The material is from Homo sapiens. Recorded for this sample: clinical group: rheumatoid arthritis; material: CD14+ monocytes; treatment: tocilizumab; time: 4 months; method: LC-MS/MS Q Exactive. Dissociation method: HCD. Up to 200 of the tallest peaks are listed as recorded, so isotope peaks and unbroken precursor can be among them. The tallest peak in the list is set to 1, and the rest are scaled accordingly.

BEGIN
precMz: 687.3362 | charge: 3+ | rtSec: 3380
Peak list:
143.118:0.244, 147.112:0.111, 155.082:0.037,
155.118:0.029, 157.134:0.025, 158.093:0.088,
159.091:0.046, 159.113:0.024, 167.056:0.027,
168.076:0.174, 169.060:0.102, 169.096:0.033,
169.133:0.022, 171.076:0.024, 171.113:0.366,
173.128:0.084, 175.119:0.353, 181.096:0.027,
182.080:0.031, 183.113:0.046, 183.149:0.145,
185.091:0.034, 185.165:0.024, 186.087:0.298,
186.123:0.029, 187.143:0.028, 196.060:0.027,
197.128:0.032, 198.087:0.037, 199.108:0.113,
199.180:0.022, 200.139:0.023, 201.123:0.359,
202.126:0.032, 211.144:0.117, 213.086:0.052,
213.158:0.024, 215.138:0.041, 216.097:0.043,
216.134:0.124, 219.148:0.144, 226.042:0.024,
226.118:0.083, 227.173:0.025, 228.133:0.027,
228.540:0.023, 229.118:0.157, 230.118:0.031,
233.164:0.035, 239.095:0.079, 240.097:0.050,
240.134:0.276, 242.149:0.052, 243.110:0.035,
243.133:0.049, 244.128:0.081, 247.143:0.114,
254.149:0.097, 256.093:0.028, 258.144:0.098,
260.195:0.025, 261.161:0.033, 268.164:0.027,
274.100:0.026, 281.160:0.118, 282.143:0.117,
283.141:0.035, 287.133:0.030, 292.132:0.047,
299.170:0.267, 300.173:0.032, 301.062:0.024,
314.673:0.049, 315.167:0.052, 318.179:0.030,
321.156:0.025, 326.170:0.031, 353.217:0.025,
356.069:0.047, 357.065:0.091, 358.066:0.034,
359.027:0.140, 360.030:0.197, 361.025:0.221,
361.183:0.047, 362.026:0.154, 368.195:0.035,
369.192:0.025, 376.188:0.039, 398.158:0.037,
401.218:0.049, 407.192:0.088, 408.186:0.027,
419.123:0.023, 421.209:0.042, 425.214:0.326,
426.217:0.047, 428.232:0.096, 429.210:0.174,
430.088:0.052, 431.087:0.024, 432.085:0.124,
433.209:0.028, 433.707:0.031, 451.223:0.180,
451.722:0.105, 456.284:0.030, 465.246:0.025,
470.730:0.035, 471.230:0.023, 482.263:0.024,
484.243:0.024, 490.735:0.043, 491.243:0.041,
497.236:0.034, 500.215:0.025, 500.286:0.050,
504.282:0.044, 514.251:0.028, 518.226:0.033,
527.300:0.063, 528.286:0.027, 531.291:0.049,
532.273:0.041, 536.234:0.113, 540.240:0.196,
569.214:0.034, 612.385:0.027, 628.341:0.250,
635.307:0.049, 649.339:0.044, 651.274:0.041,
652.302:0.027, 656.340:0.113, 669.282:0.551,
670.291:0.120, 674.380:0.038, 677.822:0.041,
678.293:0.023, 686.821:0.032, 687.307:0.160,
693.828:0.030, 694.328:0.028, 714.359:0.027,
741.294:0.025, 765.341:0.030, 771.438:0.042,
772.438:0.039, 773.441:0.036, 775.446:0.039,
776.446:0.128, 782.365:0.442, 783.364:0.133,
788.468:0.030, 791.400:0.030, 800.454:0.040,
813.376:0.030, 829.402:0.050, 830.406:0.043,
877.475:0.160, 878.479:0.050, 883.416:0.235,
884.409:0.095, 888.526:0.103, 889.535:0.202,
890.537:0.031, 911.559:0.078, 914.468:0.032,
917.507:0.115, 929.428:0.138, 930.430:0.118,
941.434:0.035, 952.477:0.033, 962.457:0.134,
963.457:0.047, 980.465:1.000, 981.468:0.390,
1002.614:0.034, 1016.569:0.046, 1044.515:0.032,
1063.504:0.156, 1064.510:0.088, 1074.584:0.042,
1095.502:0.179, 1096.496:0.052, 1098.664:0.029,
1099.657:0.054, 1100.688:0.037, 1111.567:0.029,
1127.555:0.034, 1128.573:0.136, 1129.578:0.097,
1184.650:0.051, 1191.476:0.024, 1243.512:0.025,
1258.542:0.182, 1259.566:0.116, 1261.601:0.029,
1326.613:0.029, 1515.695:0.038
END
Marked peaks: y1 +R (175.119), y3 +SY (425.214), y4 +D (540.240), y5 +E (669.282), y6 +I (782.365), y7 +T (883.416), y8 +P (980.465), y8^2+ (490.735), y9 +D (1095.502), y11^2+ +KY (693.828), y12 +E (1515.695), b2 +QG (186.087), b3 +I (299.170), y2-NH3 (321.156), y3-NH3 (408.186), y5-H2O (651.274), y6-NH3 (765.341), y7-H2O^2+ (433.209), y8-H2O (962.457), b2-H2O (168.076), b2-NH3 (169.060), b3-H2O (281.160), b3-NH3 (282.143), b4-H2O (428.232), b4-NH3 (429.210), b5-H2O (527.300), b6-H2O (656.340), b9-NH3 (1063.504), b11-NH3 (1261.601), a2 (158.093), int(GI-CO) (143.118), int(GI) (171.113), int(PT-H2O) (181.096), int(DP-CO) (185.091), int(TI-CO) (187.143), int(TI-H2O) (197.128), int(PT) (199.108), int(VE-CO) (201.123), int(DP) (213.086), int(TI) (215.138), int(FV-CO) (219.148), int(VE) (229.118), int(IF-CO) (233.164), int(EK-H2O) (240.134), int(IE) (243.133), int(FV) (247.143), int(EK) (258.144), int(IF) (261.161), int(GIF) (318.179), int(FVE) (376.188), int(KYD) (407.192), int(EKY) (421.209), int(FVEK) (504.282), int(EKYD) (536.234), int(VE-CO) iso1 (202.126), b3 iso1 (300.173), y3 iso1 (426.217), y7-H2O^2+ iso1 (433.707), y5 iso1 (670.291), y11^2+ iso1 (694.328), y6 iso1 (783.364), y8-H2O iso1 (963.457), y8 iso1 (981.468), b9-NH3 iso1 (1064.510), y9 iso1 (1096.496)
Peptide call: QGIFVEKYDPTIEDSYR
Probability correct: 99%
Modifications: none; Elemental formula: C93H138N22O31; Theoretical neutral mass: 2058.9898 Da; Precursor error: -1.5 ppm; Matched intensity: 54%; Bond coverage: 12 of 16; Observed mass: 2058.987 Da